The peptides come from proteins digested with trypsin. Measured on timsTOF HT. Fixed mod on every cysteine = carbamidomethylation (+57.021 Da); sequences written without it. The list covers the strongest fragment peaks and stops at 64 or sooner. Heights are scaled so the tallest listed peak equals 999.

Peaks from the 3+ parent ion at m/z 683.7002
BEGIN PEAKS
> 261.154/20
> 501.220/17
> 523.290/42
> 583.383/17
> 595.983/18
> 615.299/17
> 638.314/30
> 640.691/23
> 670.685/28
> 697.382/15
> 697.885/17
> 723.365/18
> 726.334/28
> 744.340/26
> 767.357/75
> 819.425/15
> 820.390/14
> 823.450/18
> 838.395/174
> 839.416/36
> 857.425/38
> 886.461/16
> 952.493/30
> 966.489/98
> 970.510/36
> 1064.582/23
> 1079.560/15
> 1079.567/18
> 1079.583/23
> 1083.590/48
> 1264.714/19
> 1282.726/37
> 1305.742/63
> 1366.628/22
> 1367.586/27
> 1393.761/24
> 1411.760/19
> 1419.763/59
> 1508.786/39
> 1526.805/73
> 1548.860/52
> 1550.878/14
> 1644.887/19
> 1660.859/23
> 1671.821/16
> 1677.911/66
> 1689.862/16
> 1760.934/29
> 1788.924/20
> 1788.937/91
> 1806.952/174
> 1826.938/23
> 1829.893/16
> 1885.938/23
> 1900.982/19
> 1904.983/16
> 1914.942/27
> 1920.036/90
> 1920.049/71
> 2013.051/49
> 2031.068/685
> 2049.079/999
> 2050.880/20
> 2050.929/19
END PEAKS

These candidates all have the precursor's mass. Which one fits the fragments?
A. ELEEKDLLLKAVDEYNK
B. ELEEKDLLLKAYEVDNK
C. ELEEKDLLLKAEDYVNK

Option C, ELEEKDLLLKAEDYVNK. The b and y ion matches total 17 for A, 17 for B and 22 for C.

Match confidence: high
Matched peaks:
mz,ion
2049.079,p
1806.952,y_15
838.395,y_7
966.489,y_8
1788.937,y_15-18
1920.036,y_16
767.357,y_6
1526.805,b_13
1677.911,y_14
1305.742,y_11
1548.860,y_13
1083.590,b_9
523.290,y_4
1508.786,b_13-18
857.425,b_7
1282.726,b_11
839.416,b_7-18
970.510,b_8
638.314,y_5
952.493,b_8-18
1760.934,a_15
726.334,b_6-18
744.340,b_6
1393.761,b_12-18
1885.938,b_16-17
1788.924,b_15
261.154,y_2
1264.714,b_11-18
1411.760,b_12
1079.567,y_9
697.885,b_12-18^2 13C
501.220,b_4
1689.862,b_14
886.461,b_15-17^2
697.382,b_12-18^2
820.390,y_7-18